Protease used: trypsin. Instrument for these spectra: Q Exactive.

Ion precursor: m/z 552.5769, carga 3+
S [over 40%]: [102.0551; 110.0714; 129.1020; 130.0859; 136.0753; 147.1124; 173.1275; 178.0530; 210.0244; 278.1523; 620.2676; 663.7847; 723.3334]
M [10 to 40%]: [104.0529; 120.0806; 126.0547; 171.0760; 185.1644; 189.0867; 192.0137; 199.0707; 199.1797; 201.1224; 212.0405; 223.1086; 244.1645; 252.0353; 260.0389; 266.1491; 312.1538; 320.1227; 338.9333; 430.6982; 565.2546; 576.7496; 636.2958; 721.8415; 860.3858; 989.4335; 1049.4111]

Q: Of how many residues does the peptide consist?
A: 15 residues.

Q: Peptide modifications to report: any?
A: No reportable modification.

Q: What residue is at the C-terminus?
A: It is lysine (K).

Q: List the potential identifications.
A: ESLSSYEHSASAEMK [near certain]

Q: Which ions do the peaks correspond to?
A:
m/z 147.1124: y1
m/z 278.1523: y2
m/z 565.2546: y5
m/z 636.2958: y6
m/z 723.3334: y7
m/z 860.3858: y8
m/z 430.6982: y8++
m/z 989.4335: y9
m/z 576.7496: y10++
m/z 620.2676: y11++
m/z 663.7847: y12++
m/z 129.1020: y1-H2O
m/z 130.0859: y1-NH3
m/z 199.0707: b2-H2O
m/z 312.1538: b3-H2O
m/z 102.0551: a1
m/z 189.0867: a2
m/z 173.1275: internal SL-CO
m/z 201.1224: internal SL
m/z 104.0529: imm(M)
m/z 110.0714: imm(H)
m/z 136.0753: imm(Y)

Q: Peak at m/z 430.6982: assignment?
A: What appears at m/z 430.6982 is y8++, namely the last 8 residues (HSASAEMK), charge 2+.

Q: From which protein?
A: Titin (TTN, Q8WZ42, Homo sapiens), residues 33450 to 33464.

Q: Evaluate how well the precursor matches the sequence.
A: We calculate m/z 552.5788, so the error is -3.4 ppm.